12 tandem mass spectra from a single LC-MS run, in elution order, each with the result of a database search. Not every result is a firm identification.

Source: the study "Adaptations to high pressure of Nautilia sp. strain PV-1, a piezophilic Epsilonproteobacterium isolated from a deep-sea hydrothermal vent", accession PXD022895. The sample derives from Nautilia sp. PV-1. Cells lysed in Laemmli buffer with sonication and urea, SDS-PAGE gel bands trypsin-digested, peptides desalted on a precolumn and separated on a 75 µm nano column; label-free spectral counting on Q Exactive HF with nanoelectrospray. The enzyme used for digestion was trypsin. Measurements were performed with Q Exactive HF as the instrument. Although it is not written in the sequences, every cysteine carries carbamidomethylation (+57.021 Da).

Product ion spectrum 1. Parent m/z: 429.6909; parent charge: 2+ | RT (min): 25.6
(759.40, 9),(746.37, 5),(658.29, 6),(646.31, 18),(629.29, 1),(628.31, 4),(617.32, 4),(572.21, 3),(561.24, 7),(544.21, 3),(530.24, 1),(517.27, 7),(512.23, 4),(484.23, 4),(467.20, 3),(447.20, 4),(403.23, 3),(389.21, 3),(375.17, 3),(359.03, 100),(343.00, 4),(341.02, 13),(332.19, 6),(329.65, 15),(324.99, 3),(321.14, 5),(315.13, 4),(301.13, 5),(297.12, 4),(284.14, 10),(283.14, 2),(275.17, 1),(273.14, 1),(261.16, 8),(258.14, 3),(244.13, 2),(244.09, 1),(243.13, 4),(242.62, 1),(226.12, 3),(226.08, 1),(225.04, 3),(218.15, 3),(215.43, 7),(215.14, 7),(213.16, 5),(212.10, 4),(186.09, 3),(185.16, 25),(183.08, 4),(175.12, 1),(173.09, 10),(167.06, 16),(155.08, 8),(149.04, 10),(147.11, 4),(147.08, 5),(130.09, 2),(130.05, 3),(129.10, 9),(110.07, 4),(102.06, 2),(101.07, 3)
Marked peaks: 101.07 = immonium Q; 102.06 = a1+; 110.07 = immonium H; 130.05 = y1-NH3+; 147.08 = y1+; 173.09 = a2+; 183.08 = b2-H2O+; 284.14 = y2+; 321.14 = y5-NH3++; 329.65 = y5++; 447.20 = y3+; 544.21 = y4-NH3+; 561.24 = y4+; 658.29 = y5+
Best match: EAPNYHQ - 80%

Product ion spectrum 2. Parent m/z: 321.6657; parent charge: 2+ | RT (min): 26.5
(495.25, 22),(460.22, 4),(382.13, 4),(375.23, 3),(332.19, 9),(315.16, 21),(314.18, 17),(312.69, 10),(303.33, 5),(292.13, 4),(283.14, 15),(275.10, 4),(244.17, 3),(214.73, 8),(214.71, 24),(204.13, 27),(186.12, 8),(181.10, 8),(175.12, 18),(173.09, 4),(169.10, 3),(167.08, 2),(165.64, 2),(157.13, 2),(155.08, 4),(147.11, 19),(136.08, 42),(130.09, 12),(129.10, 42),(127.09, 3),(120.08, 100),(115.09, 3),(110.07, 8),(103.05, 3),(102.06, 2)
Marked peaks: none made
Best match: unidentified

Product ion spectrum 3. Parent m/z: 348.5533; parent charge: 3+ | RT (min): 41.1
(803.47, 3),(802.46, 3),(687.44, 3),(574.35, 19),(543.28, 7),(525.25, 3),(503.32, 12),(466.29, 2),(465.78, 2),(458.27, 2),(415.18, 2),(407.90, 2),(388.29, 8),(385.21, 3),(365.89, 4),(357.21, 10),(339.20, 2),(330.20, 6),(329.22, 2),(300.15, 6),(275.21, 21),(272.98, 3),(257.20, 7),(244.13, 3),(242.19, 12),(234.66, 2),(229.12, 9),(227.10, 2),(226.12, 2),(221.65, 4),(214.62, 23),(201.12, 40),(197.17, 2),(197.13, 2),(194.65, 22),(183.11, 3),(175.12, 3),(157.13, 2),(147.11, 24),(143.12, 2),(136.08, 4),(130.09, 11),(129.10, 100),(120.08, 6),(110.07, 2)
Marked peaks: 129.10 = y1-H2O+; 130.09 = y1-NH3+; 147.11 = y1+; 194.65 = y3++; 242.19 = b2+; 257.20 = y2-H2O+; 275.21 = y2+; 300.15 = internal DIA; 329.22 = a3+; 339.20 = b3-H2O+; 357.21 = b3+; 388.29 = y3+; 415.18 = internal DIAD; 465.78 = y8++; 466.29 = y8++ iso1; 503.32 = y4+; 574.35 = y5+; 687.44 = y6+; 802.46 = y7+
Best match: LKDIADIKK - 99%
Theoretical neutral mass: 1042.6386 Da
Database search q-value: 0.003

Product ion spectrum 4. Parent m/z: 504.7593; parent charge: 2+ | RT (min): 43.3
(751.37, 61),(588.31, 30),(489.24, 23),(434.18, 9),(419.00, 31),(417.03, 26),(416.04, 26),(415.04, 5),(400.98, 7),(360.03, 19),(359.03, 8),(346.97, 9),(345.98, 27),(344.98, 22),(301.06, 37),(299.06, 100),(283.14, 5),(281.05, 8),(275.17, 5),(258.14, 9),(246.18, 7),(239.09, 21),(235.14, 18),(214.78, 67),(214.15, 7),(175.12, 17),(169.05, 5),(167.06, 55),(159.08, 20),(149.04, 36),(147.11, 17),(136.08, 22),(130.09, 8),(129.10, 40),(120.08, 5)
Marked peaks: 136.08 = immonium Y; 159.08 = b2+; 175.12 = y1+; 258.14 = b3+; 489.24 = y4+; 588.31 = y5+; 751.37 = y6+
Best match: TGVYVNAER - 90%
Theoretical neutral mass: 1007.5036 Da
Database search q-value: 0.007

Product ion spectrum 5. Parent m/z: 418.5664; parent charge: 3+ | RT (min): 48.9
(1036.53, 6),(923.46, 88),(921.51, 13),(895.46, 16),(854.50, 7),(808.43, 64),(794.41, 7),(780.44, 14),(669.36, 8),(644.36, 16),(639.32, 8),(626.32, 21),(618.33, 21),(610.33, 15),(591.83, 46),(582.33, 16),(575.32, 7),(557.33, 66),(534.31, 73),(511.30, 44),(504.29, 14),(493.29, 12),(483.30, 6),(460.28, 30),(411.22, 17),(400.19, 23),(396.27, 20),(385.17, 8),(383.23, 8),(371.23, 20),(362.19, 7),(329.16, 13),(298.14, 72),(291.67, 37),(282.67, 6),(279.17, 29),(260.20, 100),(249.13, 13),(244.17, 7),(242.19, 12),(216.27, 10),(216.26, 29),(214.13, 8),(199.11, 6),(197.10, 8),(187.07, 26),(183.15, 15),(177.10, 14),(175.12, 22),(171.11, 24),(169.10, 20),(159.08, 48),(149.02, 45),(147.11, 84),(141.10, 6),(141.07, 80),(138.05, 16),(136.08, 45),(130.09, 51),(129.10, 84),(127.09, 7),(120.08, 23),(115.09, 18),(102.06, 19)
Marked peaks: none made
Best match: not identified

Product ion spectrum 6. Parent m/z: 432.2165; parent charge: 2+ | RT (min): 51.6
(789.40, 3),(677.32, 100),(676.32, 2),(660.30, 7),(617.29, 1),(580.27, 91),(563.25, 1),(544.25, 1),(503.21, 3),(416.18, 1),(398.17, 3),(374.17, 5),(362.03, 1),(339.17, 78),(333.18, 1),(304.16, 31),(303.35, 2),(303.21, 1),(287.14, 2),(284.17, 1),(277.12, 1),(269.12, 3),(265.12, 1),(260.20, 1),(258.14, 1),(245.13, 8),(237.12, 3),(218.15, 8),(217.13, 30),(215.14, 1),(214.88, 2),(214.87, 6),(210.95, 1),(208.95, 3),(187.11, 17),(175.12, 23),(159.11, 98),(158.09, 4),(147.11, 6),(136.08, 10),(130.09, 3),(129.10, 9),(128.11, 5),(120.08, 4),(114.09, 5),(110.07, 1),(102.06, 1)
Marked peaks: 102.06 = immonium E; 120.08 = immonium F; 158.09 = y1-NH3+; 159.11 = a2+; 175.12 = y1+; 187.11 = b2+; 217.13 = internal PF-CO; 245.13 = internal PF; 277.12 = internal FE; 287.14 = y2-NH3+; 304.16 = y2+; 339.17 = y5++; 374.17 = internal PFE; 416.18 = y3-NH3+; 503.21 = internal PFEE; 563.25 = y4-NH3+; 580.27 = y4+; 660.30 = y5-NH3+; 677.32 = y5+
Best match: SVPFEER - 60%

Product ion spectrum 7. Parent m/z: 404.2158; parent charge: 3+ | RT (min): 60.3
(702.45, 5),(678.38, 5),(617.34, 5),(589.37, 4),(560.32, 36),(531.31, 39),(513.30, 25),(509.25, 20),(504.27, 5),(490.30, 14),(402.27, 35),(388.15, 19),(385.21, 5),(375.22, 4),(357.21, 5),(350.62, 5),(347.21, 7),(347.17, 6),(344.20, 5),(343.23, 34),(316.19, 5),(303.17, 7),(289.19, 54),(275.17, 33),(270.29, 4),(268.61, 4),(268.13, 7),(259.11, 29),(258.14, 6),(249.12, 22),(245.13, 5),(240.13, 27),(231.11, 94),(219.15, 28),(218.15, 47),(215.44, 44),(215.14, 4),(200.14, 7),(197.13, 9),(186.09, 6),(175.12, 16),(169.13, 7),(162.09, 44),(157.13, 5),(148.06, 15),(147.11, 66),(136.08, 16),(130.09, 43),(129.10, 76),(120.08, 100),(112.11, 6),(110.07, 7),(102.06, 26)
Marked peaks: none made
Best match: no peptide assigned
Several fragments fit a peptide of similar m/z: NKEHLVFPVK, 3+, precursor 404.24. Ions: 147.11 = y1+; 343.23 = y3+; 490.30 = y4+; 509.25 = b4+; 589.37 = y5+; 702.45 = y6+

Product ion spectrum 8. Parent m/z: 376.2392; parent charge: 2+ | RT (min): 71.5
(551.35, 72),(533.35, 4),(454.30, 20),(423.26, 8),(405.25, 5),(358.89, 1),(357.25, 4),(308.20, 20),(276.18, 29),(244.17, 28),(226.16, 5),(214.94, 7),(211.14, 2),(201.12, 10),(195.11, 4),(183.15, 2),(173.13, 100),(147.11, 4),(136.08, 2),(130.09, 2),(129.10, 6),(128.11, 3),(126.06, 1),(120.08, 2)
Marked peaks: 129.10 = y1-H2O+; 130.09 = y1-NH3+; 147.11 = y1+; 173.13 = a2+; 183.15 = internal LP-CO; 195.11 = internal PP; 201.12 = b2+; 211.14 = internal LP; 226.16 = y2-H2O+; 244.17 = y2+; 276.18 = y5++; 308.20 = internal LPP; 357.25 = y3+; 405.25 = internal PPLP; 454.30 = y4+; 551.35 = y5+
Best match: SLPPLPK - 90%
Theoretical neutral mass: 750.4640 Da
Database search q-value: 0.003

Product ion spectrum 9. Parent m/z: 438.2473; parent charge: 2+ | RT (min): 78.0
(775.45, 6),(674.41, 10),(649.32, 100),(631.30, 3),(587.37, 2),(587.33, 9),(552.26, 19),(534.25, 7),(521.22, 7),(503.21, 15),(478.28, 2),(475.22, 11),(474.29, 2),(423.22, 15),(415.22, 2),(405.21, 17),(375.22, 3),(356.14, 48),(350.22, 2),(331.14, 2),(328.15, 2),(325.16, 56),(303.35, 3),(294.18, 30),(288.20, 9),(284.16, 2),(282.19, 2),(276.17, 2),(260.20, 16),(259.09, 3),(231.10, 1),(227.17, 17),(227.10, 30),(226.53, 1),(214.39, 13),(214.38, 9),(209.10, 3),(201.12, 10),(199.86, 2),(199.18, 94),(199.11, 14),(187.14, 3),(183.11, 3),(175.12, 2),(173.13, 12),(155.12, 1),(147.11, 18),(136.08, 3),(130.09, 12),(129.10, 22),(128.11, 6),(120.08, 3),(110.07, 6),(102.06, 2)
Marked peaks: 102.06 = immonium E; 120.08 = immonium F; 129.10 = y1-H2O+; 130.09 = y1-NH3+; 147.11 = y1+; 199.11 = internal PE-CO; 199.18 = a2+; 227.10 = internal PE; 227.17 = b2+; 231.10 = internal EE-CO; 259.09 = internal EE; 276.17 = y2-H2O+; 294.18 = y2+; 325.16 = y5++; 356.14 = internal PEE; 405.21 = y3-H2O+; 423.22 = y3+; 503.21 = internal PEEF; 534.25 = y4-H2O+; 552.26 = y4+; 631.30 = y5-H2O+; 649.32 = y5+
Best match: LLPEEFK - 85%
Theoretical neutral mass: 874.4800 Da
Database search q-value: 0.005

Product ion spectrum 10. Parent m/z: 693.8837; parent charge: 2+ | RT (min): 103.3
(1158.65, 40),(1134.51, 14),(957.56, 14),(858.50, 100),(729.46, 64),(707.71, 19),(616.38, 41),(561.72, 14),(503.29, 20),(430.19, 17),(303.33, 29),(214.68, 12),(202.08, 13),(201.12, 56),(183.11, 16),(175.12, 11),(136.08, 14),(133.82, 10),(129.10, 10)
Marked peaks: none made
Best match: no confident match

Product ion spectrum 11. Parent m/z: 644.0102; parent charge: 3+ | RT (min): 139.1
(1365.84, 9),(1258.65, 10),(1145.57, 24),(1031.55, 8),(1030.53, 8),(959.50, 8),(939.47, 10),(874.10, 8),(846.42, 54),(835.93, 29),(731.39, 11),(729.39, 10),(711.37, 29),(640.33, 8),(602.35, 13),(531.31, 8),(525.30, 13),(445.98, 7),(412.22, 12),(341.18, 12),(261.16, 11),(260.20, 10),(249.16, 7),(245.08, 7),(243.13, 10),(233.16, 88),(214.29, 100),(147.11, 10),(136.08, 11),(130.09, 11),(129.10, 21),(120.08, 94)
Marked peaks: none made
Best match: unknown

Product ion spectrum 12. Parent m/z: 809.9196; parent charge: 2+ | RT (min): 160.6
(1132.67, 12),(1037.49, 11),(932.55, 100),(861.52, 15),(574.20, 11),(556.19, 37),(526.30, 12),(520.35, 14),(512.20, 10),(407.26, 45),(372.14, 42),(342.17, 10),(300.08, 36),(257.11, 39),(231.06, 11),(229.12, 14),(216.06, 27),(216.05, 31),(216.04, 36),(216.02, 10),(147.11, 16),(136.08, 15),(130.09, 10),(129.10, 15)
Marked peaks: none made
Best match: not identified